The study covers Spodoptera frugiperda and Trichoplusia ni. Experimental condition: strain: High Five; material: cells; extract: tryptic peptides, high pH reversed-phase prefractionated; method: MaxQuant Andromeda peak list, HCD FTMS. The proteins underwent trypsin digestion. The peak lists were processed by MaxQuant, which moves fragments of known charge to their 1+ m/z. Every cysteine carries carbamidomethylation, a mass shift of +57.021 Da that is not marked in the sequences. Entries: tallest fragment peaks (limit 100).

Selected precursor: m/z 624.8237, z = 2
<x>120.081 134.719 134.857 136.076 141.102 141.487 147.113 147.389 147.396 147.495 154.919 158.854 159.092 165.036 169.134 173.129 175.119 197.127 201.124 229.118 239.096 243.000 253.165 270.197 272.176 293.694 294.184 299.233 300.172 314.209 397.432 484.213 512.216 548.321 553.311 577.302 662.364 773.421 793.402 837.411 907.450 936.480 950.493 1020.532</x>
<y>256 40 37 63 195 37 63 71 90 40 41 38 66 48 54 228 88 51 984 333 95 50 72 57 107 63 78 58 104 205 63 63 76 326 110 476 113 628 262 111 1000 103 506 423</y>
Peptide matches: {"DIINMNPLYR": "almost certain, 99%"}
Error: -0.3 ppm | Matched intensity: 48% | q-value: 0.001 | Source protein: Lon protease homolog, mitochondrial (LOC113493795, A0A7E5VH18) | Protein positions: 306-315 | Protein's organism: Trichoplusia ni | Order taken from the database: D1-I2, P7-Y9
Assignments: 175.119 [y1 +R], 548.321 [y4 +PLY], 662.364 [y5 +N], 793.402 [y6 +M], 907.450 [y7 +N], 1020.532 [y8 +I], 229.118 [b2 +DI], 201.124 [a2], 314.209 [a3], 136.076 [imm Y]